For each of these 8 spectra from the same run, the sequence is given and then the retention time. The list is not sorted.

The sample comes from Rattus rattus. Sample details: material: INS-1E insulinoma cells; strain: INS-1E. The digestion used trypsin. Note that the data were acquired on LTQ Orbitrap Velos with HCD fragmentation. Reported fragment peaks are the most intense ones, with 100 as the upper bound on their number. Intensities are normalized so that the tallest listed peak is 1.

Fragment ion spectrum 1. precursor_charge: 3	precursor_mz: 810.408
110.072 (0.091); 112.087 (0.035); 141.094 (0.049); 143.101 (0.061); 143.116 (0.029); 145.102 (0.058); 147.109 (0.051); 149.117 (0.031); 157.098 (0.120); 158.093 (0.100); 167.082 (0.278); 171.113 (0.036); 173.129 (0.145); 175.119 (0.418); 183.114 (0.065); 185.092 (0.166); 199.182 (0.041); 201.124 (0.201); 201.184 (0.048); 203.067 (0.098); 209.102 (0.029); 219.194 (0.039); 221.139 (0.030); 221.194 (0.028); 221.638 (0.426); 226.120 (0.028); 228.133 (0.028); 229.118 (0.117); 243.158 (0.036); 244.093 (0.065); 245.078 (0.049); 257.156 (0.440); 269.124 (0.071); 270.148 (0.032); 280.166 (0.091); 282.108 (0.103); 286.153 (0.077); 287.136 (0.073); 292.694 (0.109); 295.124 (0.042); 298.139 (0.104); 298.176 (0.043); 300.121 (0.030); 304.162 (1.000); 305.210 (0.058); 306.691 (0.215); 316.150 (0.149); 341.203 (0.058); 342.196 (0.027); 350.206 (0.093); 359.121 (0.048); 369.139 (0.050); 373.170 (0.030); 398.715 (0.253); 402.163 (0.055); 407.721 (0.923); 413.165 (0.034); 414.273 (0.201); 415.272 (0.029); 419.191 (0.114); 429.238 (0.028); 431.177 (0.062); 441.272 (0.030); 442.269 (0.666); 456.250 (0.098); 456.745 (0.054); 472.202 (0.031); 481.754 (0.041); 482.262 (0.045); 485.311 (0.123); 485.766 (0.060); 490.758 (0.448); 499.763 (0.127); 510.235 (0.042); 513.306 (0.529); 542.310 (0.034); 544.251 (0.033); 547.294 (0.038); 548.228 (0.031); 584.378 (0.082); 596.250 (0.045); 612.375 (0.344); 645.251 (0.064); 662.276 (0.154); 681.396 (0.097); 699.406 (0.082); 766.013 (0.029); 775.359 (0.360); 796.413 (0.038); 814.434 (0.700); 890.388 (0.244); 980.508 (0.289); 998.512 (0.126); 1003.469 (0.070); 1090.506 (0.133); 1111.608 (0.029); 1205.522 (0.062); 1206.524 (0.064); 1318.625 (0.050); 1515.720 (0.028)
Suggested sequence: [+304.2054]-HAVSDPSILDSLDLNEDER
Confidence: 0.99
Matched peaks:
175.119  y1
304.162  y2
419.191  y3
548.228  y4
662.276  y5
775.359  y6
890.388  y7
1003.469  y8
1090.506  y9
1205.522  y10
1318.625  y11
442.269  b1
221.638  b1++
513.306  b2
257.156  b2++
612.375  b3
306.691  b3++
699.406  b4
350.206  b4++
814.434  b5
407.721  b5++
456.250  b6++
998.512  b7
499.763  b7++
1111.608  b8
158.093  y1-NH3
286.153  y2-H2O
287.136  y2-NH3
402.163  y3-NH3
645.251  y5-NH3
681.396  b4-H2O
341.203  b4-H2O++
796.413  b5-H2O
398.715  b5-H2O++
980.508  b7-H2O
490.758  b7-H2O++
547.294  b8-H2O++
414.273  a1
485.311  a2
584.378  a3
143.116  internal AV-CO
157.098  internal PS-CO
167.082  internal PS-H2O
171.113  internal AV
173.129  internal SI-CO
183.114  internal SI-H2O
185.092  internal PS
201.124  internal SI
203.067  internal SD
228.133  internal LN
229.118  internal LD
244.093  internal NE
245.078  internal ED
280.166  internal PSI-H2O
282.108  internal SDP-H2O
298.139  internal LDS-H2O
298.176  internal PSI
300.121  internal SDP
316.150  internal LDS
342.196  internal ILD
359.121  internal NED
373.170  internal AVSD
429.238  internal SILD
431.177  internal DSLD
472.202  internal DLNE
110.072  H immonium
112.087  R-NH3 immonium
305.210  tag ion
415.272  a1 isotope
456.745  b6++ isotope
1206.524  y10 isotope
Elution time: 52.3 minutes

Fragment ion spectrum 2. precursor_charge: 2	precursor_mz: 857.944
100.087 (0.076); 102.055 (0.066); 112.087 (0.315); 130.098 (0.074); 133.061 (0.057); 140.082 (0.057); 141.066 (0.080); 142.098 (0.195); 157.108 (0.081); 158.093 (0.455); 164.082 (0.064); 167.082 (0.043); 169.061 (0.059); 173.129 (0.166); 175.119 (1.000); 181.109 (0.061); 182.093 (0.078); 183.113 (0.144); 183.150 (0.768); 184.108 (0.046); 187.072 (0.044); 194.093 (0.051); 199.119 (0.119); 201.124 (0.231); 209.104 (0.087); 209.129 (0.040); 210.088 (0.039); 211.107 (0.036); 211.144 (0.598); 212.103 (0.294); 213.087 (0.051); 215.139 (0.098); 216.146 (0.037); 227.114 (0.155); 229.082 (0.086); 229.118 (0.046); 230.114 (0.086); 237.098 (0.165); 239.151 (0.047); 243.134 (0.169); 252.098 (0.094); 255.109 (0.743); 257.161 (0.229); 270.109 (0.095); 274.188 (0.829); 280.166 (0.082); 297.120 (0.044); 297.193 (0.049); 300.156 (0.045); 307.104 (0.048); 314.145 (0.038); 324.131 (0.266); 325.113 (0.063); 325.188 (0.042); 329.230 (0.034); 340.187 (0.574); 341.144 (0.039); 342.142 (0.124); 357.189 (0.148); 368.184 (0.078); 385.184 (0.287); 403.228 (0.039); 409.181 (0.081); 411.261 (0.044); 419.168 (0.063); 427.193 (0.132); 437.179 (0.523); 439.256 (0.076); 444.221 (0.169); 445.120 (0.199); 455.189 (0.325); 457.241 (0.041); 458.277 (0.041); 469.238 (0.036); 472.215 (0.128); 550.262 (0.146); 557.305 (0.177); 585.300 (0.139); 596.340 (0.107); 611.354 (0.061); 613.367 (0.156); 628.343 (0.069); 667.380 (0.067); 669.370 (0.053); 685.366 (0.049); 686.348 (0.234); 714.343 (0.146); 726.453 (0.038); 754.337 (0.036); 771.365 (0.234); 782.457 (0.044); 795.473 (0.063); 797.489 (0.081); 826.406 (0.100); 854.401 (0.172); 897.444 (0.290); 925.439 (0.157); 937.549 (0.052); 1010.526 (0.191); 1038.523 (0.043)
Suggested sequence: [+42.0106]-ADRSLEGM[+15.9949]ALPLEVR
Confidence: 0.99
Matched peaks:
175.119  y1
274.188  y2
403.228  y3
613.367  y5
726.453  y6
797.489  y7
229.082  b2
385.184  b3
472.215  b4
585.300  b5
714.343  b6
771.365  b7
157.108  y1-H2O
158.093  y1-NH3
257.161  y2-NH3
596.340  y5-NH3
937.549  y9-CH4SO
455.189  b4-NH3
754.337  b7-NH3
854.401  b8-CH4SO
925.439  b9-CH4SO
1038.523  b10-CH4SO
357.189  a3
444.221  a4
557.305  a5
686.348  a6
300.156  internal LEG
340.187  internal PLE
439.256  internal PLEV
102.055  E immonium
112.087  R-NH3 immonium
Elution time: 50.4 minutes

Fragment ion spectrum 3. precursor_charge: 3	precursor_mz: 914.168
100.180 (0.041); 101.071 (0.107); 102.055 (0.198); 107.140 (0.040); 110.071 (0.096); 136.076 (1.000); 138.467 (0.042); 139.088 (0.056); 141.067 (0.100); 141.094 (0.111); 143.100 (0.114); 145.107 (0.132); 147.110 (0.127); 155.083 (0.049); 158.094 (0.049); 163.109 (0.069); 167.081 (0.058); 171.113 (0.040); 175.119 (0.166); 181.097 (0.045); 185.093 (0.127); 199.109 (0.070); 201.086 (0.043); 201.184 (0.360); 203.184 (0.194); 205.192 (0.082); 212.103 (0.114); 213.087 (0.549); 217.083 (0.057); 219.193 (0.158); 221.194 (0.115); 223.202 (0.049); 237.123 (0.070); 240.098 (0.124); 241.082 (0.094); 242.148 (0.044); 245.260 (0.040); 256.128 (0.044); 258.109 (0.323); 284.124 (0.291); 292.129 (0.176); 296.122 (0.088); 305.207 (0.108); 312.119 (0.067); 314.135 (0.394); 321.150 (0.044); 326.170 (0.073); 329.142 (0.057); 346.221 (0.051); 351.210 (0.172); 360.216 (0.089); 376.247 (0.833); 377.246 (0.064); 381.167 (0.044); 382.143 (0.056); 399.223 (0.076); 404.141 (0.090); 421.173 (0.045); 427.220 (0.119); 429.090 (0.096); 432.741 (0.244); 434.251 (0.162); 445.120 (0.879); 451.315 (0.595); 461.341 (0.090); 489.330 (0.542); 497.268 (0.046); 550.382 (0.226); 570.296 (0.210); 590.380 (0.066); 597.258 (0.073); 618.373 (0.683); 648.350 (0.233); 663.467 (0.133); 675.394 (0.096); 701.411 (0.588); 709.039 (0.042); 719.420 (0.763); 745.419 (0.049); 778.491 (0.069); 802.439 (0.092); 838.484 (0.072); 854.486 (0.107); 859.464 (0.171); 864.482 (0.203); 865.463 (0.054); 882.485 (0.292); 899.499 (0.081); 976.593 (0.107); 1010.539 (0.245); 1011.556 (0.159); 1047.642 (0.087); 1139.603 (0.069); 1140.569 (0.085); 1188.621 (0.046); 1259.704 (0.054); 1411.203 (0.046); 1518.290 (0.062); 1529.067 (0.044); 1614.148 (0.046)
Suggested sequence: [+304.2054]-AIETYQEAASLPDAPTDLVK[+304.2054]
Confidence: 0.99
Matched peaks:
451.315  y1
550.382  y2
663.467  y3
778.491  y4
976.593  y6
1047.642  y7
1259.704  y9
376.247  b1
489.330  b2
618.373  b3
719.420  b4
882.485  b5
1010.539  b6
701.411  b4-H2O
864.482  b5-H2O
461.341  a2
590.380  a3
854.486  a5
171.113  internal PT-CO
181.097  internal PT-H2O
185.093  internal PD-CO
199.109  internal PT
201.086  internal EA
213.087  internal PD
217.083  internal TD
240.098  internal QE-H2O
258.109  internal QE
284.124  internal PDA
292.129  internal YQ
296.122  internal PTD-H2O
314.135  internal PTD
326.170  internal LPD
329.142  internal QEA
421.173  internal YQE
427.220  internal PTDL
101.071  Q immonium
102.055  E immonium
136.076  Y immonium
305.207  tag ion
377.246  b1 isotope
1011.556  b6 isotope
Elution time: 54.7 minutes

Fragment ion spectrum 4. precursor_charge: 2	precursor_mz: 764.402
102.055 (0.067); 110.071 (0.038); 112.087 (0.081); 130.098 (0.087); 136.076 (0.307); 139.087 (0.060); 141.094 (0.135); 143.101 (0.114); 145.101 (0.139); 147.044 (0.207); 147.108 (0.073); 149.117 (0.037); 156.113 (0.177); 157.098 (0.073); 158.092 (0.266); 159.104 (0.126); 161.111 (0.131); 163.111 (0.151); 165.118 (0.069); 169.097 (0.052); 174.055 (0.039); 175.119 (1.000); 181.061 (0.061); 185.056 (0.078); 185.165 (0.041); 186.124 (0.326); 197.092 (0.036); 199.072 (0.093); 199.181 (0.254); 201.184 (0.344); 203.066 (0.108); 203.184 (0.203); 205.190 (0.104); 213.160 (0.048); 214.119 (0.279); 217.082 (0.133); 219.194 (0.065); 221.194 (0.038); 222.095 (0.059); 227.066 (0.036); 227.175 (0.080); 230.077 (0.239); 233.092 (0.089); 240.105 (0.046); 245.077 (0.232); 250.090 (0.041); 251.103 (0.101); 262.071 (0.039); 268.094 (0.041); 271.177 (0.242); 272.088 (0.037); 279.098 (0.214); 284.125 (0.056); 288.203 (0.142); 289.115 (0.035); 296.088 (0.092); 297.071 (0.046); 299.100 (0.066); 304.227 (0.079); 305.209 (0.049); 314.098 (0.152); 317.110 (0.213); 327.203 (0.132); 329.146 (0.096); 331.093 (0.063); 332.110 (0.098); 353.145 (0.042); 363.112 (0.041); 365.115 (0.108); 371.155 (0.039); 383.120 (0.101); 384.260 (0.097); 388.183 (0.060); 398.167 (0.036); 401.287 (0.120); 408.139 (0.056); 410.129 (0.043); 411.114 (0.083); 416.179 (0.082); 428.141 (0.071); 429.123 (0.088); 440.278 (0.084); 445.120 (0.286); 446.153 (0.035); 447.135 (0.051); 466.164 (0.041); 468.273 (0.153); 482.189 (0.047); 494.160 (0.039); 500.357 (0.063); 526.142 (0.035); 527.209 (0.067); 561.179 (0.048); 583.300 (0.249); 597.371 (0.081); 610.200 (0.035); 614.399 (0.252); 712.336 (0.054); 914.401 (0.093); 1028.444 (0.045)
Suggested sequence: [+304.2054]-YDESDNVLIR
Confidence: 0.99
Matched peaks:
175.119  y1
288.203  y2
401.287  y3
500.357  y4
614.399  y5
468.273  b1
583.300  b2
712.336  b3
914.401  b5
1028.444  b6
158.092  y1-NH3
271.177  y2-NH3
384.260  y3-NH3
597.371  y5-NH3
440.278  a1
299.100  internal SDN-H2O
314.098  internal DES-H2O
317.110  internal SDN
327.203  internal NVL
329.146  internal DNV
332.110  internal DES
416.179  internal SDNV
446.153  internal ESDN
447.135  internal DESD
102.055  E immonium
112.087  R-NH3 immonium
136.076  Y immonium
305.209  tag ion
Elution time: 42.8 minutes

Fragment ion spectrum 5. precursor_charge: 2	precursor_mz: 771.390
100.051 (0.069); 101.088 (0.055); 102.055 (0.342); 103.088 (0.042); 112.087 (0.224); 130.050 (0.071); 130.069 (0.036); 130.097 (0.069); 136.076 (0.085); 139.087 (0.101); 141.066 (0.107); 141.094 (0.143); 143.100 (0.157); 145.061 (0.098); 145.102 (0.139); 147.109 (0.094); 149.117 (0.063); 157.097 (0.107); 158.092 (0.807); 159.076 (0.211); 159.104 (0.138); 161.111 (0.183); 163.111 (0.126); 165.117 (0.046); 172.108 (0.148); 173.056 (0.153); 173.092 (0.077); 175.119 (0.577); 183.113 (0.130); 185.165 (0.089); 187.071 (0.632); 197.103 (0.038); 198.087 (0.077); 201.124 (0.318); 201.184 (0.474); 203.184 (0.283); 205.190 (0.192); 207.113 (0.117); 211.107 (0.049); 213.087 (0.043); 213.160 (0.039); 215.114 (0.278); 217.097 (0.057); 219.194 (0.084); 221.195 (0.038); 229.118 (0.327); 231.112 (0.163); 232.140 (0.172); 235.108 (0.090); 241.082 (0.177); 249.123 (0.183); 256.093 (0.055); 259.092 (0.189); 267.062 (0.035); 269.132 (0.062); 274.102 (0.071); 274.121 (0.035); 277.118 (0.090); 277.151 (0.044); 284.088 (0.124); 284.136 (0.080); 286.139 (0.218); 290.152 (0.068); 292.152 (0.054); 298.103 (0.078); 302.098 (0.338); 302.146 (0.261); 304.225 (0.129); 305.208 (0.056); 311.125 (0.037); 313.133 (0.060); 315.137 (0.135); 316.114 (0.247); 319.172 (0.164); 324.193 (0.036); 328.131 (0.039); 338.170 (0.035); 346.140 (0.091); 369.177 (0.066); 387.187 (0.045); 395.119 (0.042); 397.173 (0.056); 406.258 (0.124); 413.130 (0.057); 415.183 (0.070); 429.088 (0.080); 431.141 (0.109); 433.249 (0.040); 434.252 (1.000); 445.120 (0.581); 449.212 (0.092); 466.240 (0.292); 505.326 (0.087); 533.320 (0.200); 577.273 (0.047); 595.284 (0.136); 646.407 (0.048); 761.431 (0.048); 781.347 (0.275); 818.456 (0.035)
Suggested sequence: [+304.2054]-EVLDGEEFSGR
Confidence: 0.99
Matched peaks:
175.119  y1
232.140  y2
319.172  y3
466.240  y4
595.284  y5
781.347  y7
434.252  b1
533.320  b2
646.407  b3
761.431  b4
818.456  b5
158.092  y1-NH3
215.114  y2-NH3
302.146  y3-NH3
449.212  y4-NH3
577.273  y5-H2O
406.258  a1
505.326  a2
284.088  internal DGE-H2O
286.139  internal LDG
298.103  internal GEE-H2O
302.098  internal DGE
316.114  internal GEE
415.183  internal LDGE
431.141  internal DGEE
102.055  E immonium
112.087  R-NH3 immonium
305.208  tag ion
Elution time: 43.4 minutes

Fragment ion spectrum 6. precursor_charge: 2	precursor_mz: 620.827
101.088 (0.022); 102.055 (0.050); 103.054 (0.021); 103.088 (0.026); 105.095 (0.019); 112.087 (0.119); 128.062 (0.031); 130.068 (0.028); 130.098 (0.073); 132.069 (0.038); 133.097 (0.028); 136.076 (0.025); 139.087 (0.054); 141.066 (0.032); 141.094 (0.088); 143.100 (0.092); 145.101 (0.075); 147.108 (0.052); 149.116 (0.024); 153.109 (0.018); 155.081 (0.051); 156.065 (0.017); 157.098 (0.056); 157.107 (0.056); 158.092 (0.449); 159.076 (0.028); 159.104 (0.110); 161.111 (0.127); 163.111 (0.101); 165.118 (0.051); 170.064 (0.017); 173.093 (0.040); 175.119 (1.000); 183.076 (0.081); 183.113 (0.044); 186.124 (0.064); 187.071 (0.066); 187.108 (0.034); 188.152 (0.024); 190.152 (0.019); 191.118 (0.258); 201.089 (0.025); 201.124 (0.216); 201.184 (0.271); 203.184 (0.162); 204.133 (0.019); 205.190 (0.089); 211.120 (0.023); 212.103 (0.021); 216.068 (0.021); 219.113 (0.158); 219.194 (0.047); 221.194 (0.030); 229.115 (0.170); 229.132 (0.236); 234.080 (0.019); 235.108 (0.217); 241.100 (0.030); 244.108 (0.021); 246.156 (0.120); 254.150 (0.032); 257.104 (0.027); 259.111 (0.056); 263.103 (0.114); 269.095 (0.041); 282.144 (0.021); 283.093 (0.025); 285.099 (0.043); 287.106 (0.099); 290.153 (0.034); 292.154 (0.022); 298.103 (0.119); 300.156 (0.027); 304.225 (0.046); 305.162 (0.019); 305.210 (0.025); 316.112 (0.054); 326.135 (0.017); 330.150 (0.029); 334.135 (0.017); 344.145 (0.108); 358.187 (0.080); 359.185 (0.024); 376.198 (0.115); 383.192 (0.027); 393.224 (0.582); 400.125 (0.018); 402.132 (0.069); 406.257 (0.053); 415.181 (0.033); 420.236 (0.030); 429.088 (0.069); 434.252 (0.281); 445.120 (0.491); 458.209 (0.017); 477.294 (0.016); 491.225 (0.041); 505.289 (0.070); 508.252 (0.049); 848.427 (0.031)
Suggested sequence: [+304.2054]-EADLDFAR
Confidence: 0.99
Matched peaks:
175.119  y1
246.156  y2
393.224  y3
508.252  y4
434.252  b1
505.289  b2
848.427  b5
157.107  y1-H2O
158.092  y1-NH3
229.132  y2-NH3
376.198  y3-NH3
491.225  y4-NH3
406.257  a1
477.294  a2
300.156  internal ADL
334.135  internal DFA
344.145  internal DLD
415.181  internal ADLD
102.055  E immonium
112.087  R-NH3 immonium
305.210  tag ion
Elution time: 42.3 minutes

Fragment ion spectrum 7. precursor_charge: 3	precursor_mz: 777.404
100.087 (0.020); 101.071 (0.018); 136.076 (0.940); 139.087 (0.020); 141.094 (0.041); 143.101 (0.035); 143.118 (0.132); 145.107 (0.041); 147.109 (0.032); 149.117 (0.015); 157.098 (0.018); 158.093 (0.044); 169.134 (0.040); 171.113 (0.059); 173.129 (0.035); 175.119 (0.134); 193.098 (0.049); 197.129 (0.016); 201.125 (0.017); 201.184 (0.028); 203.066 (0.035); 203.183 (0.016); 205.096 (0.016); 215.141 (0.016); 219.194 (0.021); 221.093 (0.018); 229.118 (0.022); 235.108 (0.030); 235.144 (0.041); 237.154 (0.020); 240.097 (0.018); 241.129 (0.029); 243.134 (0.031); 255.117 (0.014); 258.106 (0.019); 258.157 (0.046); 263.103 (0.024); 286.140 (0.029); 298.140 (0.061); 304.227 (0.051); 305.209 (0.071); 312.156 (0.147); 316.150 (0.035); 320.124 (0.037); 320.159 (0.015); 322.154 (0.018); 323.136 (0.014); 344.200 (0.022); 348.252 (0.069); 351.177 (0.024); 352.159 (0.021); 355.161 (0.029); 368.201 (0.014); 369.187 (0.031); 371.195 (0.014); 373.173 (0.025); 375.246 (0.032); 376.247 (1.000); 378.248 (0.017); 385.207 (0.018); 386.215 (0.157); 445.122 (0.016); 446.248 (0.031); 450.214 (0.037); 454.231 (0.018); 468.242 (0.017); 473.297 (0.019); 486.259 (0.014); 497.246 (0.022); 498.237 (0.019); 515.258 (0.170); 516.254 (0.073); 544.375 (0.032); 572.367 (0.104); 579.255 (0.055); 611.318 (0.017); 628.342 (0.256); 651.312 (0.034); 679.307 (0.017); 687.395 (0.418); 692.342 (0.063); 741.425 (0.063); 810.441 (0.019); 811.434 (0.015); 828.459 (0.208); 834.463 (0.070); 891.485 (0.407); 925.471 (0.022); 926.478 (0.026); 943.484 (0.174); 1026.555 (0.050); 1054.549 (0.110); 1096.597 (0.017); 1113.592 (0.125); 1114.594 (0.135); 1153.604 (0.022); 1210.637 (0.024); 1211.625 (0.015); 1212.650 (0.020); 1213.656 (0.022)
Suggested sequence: [+304.2054]-APVDFGYVGIDSILEQM[+15.9949]R
Confidence: 0.99
Matched peaks:
175.119  y1
322.154  y2
450.214  y3
579.255  y4
692.342  y5
376.247  b1
473.297  b2
572.367  b3
687.395  b4
834.463  b5
891.485  b6
1054.549  b7
1153.604  b8
1210.637  b9
158.093  y1-NH3
258.157  y2-CH4SO
386.215  y3-CH4SO
515.258  y4-CH4SO
628.342  y5-CH4SO
741.425  y6-CH4SO
828.459  y7-CH4SO
943.484  y8-CH4SO
1113.592  y10-CH4SO
1212.650  y11-CH4SO
348.252  a1
544.375  a3
1026.555  a7
143.118  internal GI-CO
157.098  internal VG
169.134  internal PV-CO
171.113  internal GI
173.129  internal SI-CO
193.098  internal GY-CO
197.129  internal PV
201.125  internal SI
203.066  internal DS
205.096  internal FG
215.141  internal LE-CO
221.093  internal GY
229.118  internal ID
235.108  internal DF-CO
240.097  internal EQ-H2O
243.134  internal LE
258.106  internal EQ
263.103  internal DF
286.140  internal GID
298.140  internal IDS-H2O
312.156  internal PVD
316.150  internal IDS
320.124  internal DFG
320.159  internal GYV
371.195  internal LEQ
373.173  internal GIDS
385.207  internal VGID
679.307  internal PVDFGY
101.071  Q immonium
136.076  Y immonium
305.209  tag ion
516.254  y4-CH4SO isotope
1114.594  y10-CH4SO isotope
1211.625  b9 isotope
1213.656  y11-CH4SO isotope
Elution time: 61.6 minutes

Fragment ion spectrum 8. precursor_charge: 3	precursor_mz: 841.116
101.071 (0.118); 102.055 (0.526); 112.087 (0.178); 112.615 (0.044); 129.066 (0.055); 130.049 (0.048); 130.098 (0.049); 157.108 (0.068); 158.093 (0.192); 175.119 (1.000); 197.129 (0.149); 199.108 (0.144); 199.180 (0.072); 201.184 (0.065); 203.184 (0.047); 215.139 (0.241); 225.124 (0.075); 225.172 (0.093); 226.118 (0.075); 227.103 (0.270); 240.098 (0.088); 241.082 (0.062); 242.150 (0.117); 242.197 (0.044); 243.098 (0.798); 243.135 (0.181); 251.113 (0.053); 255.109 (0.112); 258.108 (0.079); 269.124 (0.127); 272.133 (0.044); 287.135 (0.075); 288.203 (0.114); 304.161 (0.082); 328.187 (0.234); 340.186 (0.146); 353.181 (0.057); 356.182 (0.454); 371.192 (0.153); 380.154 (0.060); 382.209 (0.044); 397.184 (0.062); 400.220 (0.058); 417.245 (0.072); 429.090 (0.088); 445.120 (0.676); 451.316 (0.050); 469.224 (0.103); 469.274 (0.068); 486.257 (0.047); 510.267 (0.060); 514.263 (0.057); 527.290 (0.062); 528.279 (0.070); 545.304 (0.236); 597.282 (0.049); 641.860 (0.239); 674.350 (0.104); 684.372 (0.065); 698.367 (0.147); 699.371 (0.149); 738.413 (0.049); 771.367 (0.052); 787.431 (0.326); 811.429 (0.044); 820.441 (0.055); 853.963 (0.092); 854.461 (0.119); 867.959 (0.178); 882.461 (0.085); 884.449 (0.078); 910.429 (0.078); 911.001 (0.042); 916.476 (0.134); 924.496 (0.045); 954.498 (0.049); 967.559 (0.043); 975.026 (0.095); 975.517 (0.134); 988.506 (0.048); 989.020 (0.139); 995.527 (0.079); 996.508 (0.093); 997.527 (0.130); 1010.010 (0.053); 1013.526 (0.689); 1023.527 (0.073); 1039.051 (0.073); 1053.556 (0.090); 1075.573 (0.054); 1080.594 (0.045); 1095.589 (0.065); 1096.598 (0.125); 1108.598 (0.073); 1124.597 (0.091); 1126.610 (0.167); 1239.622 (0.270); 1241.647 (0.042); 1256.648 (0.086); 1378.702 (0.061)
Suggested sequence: [+42.0106]-AEIIQERIEDRIPELEQLER
Confidence: 0.99
Matched peaks:
175.119  y1
304.161  y2
417.245  y3
545.304  y4
674.350  y5
787.431  y6
916.476  y7
1013.526  y8
1126.610  y9
641.860  y10++
699.371  y11++
820.441  y13++
243.098  b2
356.182  b3
882.461  b7
1124.597  b9
1239.622  b10
698.367  b11++
867.959  b14++
924.496  b15++
989.020  b16++
157.108  y1-H2O
158.093  y1-NH3
287.135  y2-NH3
400.220  y3-NH3
527.290  y4-H2O
528.279  y4-NH3
996.508  y8-NH3
1108.598  y9-H2O
811.429  y13-H2O++
954.498  y15-NH3++
1378.702  b11-NH3
328.187  a3
854.461  a7
1096.598  a9
199.108  internal PE-CO
215.139  internal EI-CO
225.124  internal EI-H2O
227.103  internal PE
240.098  internal QE-H2O
242.150  internal IQ
243.135  internal EI
258.108  internal QE
272.133  internal DR
340.186  internal IPE
353.181  internal IQE-H2O
371.192  internal IQE
469.224  internal PELE
514.263  internal RIED
597.282  internal PELEQ
101.071  Q immonium
102.055  E immonium
112.087  R-NH3 immonium
Elution time: 60.7 minutes